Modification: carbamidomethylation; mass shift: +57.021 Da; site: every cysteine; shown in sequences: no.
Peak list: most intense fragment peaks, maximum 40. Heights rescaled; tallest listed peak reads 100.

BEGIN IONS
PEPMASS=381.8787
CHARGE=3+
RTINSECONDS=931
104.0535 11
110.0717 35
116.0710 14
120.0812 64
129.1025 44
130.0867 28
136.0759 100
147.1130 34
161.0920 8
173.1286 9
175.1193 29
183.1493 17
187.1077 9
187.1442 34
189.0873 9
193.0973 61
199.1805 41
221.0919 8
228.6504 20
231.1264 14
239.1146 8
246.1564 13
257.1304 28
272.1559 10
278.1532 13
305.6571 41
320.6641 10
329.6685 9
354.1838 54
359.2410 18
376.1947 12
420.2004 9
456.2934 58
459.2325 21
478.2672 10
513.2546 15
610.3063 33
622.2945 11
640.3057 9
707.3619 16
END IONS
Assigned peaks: 147.1130 = y1 +K; 278.1532 = y2 +M; 478.2672 = y4 +SI; 459.2325 = y8(2+); 129.1025 = y1-18; 130.0867 = y1-17; 231.1264 = y4-17(2+); 199.1805 = a2; 104.0535 = immonium M; 110.0717 = immonium H
Interpretation: IISTNHSIMK
Conf.: 90%
Not ruled out: -
Modified residues: none; Chemical formula: C49H86N14O15S; Theoretical neutral mass: 1142.6118 Da; Error: +2.2 ppm; Intensity explained: 25%; Bonds covered: 4 of 9; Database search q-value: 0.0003; From protein: Albumin 2-like (LOC106570911, A0A1S3M7K5); Protein positions: 569-578; Precursor neutral mass: 1142.614 Da; Order not shown by the fragments: S3-H6, S7-I8
Likely interfering peptide: GYTLPPHNSR, charge 3, m/z 381.20; its peaks: 175.1193 = y1; 221.0919 = b2; 376.1947 = y3; 513.2546 = y4; 610.3063 = y5; 707.3619 = y6

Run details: The biological material was derived from Salmo salar. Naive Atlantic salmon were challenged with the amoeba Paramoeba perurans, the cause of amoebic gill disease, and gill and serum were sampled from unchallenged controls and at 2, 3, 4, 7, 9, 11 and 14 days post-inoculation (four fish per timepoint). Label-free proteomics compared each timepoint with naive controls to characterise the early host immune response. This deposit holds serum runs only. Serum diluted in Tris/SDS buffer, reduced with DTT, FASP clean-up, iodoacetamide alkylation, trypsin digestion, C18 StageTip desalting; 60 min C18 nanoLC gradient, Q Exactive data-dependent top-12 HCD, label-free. The sample: material: blood serum. Protease used: trypsin. Tandem mass spectra were obtained on Q Exactive by means of HCD fragmentation.